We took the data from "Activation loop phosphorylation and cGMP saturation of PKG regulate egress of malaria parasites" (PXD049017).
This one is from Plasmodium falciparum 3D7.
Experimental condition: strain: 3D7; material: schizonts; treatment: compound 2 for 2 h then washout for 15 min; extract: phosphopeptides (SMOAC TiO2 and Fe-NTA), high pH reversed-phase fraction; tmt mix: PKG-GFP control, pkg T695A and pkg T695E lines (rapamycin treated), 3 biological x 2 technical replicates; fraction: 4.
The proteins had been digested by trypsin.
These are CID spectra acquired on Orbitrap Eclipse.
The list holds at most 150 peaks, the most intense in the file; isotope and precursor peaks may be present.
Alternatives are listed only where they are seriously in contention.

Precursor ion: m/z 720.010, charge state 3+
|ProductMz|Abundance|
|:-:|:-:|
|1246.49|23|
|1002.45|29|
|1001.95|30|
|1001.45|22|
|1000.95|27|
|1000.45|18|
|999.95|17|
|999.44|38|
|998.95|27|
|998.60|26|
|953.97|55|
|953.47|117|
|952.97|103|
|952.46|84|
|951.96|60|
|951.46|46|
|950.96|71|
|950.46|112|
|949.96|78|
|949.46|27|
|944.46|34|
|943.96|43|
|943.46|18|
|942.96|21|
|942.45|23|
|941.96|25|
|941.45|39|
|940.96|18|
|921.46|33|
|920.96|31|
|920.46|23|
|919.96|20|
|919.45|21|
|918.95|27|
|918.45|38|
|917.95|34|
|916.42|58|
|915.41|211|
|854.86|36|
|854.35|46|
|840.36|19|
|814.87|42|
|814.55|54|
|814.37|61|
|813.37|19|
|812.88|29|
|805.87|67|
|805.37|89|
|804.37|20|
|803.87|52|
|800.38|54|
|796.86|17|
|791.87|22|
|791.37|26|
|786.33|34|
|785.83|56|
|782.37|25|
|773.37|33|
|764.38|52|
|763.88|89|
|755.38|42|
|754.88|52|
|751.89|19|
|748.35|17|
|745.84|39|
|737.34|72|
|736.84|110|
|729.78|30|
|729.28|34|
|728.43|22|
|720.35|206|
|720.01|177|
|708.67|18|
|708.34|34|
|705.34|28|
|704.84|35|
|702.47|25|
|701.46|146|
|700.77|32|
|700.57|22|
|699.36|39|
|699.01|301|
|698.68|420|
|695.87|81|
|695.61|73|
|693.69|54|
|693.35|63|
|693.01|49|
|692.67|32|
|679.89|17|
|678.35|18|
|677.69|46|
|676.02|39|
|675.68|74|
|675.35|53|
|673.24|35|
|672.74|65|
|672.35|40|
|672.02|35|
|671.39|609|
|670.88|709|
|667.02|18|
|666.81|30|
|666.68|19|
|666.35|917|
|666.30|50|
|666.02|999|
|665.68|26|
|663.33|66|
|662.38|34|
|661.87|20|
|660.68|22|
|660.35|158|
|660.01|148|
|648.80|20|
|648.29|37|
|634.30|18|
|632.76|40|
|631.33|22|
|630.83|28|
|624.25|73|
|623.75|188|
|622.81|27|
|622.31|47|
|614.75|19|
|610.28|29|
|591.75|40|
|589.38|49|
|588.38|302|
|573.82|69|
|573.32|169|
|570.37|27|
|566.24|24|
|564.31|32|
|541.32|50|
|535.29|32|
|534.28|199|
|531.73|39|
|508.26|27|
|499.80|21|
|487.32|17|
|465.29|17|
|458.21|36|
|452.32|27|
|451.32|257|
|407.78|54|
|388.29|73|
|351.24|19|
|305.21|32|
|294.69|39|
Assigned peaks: 451.32 y1 +K(tmtpro), 588.38 y2 +H, 294.69 y2^2, 701.46 y3 +L, 351.24 y3^2, 814.55 y4 +I, 407.78 y4^2, 465.29 y5^2 +D, 622.31 y7^2 +M(ox)S(ph), 748.35 y9^2 +HD, 812.88 y10^2 +E, 534.28 b2 +(tmtpro)-ND, 663.33 b3 +E, 800.38 b4 +H, 915.41 b5 +D, 458.21 b5^2, 531.73 b6^2 +M(ox), 672.74 b8^2 +S(ph)D, 729.28 b9^2 +I, 785.83 b10^2 +L, 854.35 b11^2 +H, 570.37 y2-H2O, 998.60 y6-H3PO4, 499.80 y6-H3PO4^2, 573.32 y7-H3PO4^2, 630.83 y8-H3PO4^2, 699.36 y9-H3PO4^2, 763.88 y10-H3PO4^2, 803.87 y10-H2O^2, 782.37 b4-H2O, 566.24 b7-H3PO4^2, 1246.49 b8-H3PO4, 623.75 b8-H3PO4^2, 736.84 b10-H3PO4^2, 805.37 b11-H3PO4^2, 698.68 prec-CH4SO^3, 720.01 prec^3, 305.21 intact tag, 452.32 y1 isotope, 535.29 b2 isotope, 573.82 y7-H3PO4^2 isotope, 589.38 y2 isotope, 622.81 y7^2 isotope, 624.25 b8-H3PO4^2 isotope, 631.33 y8-H3PO4^2 isotope, 673.24 b8^2 isotope, 699.01 prec-CH4SO^3 isotope, 702.47 y3 isotope, 720.35 prec^3 isotope, 729.78 b9^2 isotope, 737.34 b10-H3PO4^2 isotope, 764.38 y10-H3PO4^2 isotope, 786.33 b10^2 isotope, 804.37 y10-H2O^2 isotope, 805.87 b11-H3PO4^2 isotope, 813.37 y10^2 isotope, 854.86 b11^2 isotope, 916.42 b5 isotope
Peptide: (tmtpro)-NDEHDM(ox)S(ph)DILHK(tmtpro)
ID confidence: very strong, 99%
Runners-up: none in contention
Modifications: a TMTpro tag on the N-terminus, oxidation on M6, phosphorylation on S7 and a TMTpro tag on K12 | Formula: C75[13C]14H143N20[15N]4O33PS | Theoretical neutral mass: 2157.0059 Da | Share of listed intensity explained: 40% | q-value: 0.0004 | Source protein: Dihydrofolate synthase/folylpolyglutamate synthase (PF3D7_1324800, Q8IE69) | Location: 36-47 | Organism: Plasmodium falciparum